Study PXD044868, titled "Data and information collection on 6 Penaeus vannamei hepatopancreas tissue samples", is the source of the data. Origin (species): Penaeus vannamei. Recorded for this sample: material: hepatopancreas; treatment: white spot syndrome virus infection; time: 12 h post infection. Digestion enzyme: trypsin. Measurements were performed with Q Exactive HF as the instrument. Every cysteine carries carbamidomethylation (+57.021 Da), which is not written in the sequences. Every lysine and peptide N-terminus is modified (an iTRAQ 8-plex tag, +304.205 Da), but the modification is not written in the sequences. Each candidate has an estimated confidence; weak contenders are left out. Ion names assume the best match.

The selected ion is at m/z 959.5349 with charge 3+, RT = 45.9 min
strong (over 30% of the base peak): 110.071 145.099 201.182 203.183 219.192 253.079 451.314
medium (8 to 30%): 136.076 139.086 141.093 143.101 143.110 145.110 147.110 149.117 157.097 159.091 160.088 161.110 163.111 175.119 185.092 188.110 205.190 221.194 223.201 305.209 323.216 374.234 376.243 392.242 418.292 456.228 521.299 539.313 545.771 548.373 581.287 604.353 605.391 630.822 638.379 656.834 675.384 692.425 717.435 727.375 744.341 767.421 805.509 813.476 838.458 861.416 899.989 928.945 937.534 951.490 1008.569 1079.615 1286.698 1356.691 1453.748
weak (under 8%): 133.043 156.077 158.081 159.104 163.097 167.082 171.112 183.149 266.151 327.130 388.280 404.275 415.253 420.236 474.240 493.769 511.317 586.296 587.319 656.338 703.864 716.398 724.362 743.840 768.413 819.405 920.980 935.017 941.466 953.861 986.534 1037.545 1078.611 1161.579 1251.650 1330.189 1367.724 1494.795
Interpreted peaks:
y1: 451.314
whole tag: 305.209
b4: 767.421
b6: 937.534
b5: 838.458
b1: 392.242
b3: 638.379
y4: 692.425
y2: 548.373
y3: 605.391
b2: 539.313
b7: 1008.569
b8: 1079.615
y5: 805.509
b12++: 899.989
y9++: 813.476
b2-H2O: 521.299
y7: 1078.611
int(CILS): 474.240
b10: 1251.650
y12++: 935.017
imm C(cam): 133.043
a2: 511.317
p-NH3+++: 953.861
Putative IDs:
1) SFVEAVAAGDKDCILSGPK - firm
Modifications: only the fixed ones; Formula: C106[13C]21H210N31[15N]3O38S; Precursor error: -1.8 ppm; Bond coverage: 15 of 18; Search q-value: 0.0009; Protein: Putative oxidoreductase yjhC (C7M84_011879, A0A423T0C0); Location: 183-201; Protein's organism: Penaeus vannamei